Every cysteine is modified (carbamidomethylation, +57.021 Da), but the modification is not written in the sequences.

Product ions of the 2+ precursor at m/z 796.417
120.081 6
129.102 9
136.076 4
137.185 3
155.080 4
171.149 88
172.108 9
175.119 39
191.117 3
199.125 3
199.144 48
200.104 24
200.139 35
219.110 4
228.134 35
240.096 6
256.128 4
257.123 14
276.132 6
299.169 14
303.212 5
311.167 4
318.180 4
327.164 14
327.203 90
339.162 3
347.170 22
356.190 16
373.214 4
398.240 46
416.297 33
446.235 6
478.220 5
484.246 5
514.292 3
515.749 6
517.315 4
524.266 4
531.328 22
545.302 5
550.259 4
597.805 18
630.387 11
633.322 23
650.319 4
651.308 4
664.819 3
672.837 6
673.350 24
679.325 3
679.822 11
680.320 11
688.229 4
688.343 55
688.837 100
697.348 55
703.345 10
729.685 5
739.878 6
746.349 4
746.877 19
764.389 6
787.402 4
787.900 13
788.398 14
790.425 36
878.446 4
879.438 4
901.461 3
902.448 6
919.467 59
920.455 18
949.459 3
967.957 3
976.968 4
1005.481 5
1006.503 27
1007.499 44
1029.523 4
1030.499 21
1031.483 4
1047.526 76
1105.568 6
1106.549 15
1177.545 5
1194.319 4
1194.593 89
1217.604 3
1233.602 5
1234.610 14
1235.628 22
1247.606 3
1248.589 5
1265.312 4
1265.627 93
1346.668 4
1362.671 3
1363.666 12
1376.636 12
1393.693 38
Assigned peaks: 175.119 is y1 +R, 303.212 is y2 +K, 416.297 is y3 +L, 531.328 is y4 +D, 630.387 is y5 +V, 790.425 is y6 +C, 919.467 is y7 +E, 1047.526 is y8 +Q, 524.266 is y8(2+), 1194.593 is y9 +F, 597.805 is y9(2+), 1265.627 is y10 +A, 633.322 is y10(2+), 1393.693 is y11 +Q, 697.348 is y11(2+), 746.877 is y12(2+) +V, 199.144 is b2 +VV, 327.203 is b3 +Q, 398.240 is b4 +A, 545.302 is b5 +F, 514.292 is y4-17, 901.461 is y7-18, 902.448 is y7-17, 1029.523 is y8-18, 1030.499 is y8-17, 515.749 is y8-17(2+), 1247.606 is y10-18, 688.343 is y11-18(2+), 688.837 is y11-17(2+), 171.149 is a2, 517.315 is a5, 787.402 is prec-18(2+), 787.900 is prec-17(2+), 172.108 is QA-28 internal, 191.117 is AF-28 internal, 200.104 is QA internal, 200.139 is VQ-28 internal, 219.110 is AF internal, 228.134 is VQ internal, 276.132 is FQ internal, 299.169 is VQA internal, 347.170 is QAF internal, 120.081 is immonium F, 788.398 is prec-17(2+) 13C
Assignment: VVQAFQECVDLKR (confident)
Molecular formula: C69H114N20O21S; Calculated mass: 1590.8188 Da; Matched intensity: 74%; Precursor neutral mass: 1590.819 Da

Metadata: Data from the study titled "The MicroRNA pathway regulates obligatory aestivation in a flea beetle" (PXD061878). This one is from Psylliodes chrysocephalus. The sample: material: whole body, adult females (pool of 4). Digestion: trypsin. The mass spectrometer used was Q Exactive, with HCD as the fragmentation method.